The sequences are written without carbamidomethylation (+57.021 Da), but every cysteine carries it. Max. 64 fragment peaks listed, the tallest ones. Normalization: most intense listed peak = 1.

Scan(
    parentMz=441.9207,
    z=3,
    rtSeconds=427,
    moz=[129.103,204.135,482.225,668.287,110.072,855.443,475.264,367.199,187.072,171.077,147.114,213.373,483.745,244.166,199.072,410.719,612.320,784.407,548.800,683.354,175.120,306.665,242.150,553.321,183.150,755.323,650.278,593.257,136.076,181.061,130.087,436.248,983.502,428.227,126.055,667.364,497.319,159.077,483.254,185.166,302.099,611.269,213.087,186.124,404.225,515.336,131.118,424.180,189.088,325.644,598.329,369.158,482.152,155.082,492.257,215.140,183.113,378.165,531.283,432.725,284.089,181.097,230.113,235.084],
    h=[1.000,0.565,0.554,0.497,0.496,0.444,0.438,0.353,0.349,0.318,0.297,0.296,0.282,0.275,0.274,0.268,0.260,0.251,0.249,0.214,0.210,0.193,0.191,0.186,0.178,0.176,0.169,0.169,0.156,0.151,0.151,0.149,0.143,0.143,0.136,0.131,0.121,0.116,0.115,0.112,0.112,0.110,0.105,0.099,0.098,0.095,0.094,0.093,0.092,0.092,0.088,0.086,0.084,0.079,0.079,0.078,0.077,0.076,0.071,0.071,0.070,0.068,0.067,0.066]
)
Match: KVLQATAHAQTR
Confidence in the match: 99%
Alternative assignments: n/a
Modifications: none | Error: -1.2 ppm | Cleavages seen: 10 of 11 | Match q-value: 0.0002 | Neutral mass: 1322.740 Da
Matched peaks: 175.120: y1; 404.225: y3; 475.264: y4; 612.320: y5; 306.665: y5^2; 683.354: y6; 784.407: y7; 855.443: y8; 428.227: y8^2; 983.502: y9; 492.257: y9^2; 548.800: y10^2; 598.329: y11^2; 483.254: y9-18^2; 483.745: y9-17^2; 436.248: precursor-17^3; 110.072: immonium H
Further peaks fit a co-eluting peptide: ESGEDYGK/2 at m/z 442.68, with 147.114: y1; 204.135: y2; 367.199: y3; 482.225: y4; 611.269: y5; 668.287: y6; 755.323: y7

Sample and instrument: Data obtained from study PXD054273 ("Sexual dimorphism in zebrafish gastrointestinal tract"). The sample was obtained from Danio rerio. Proteolysis: trypsin. Acquisition: HCD on Q Exactive HF.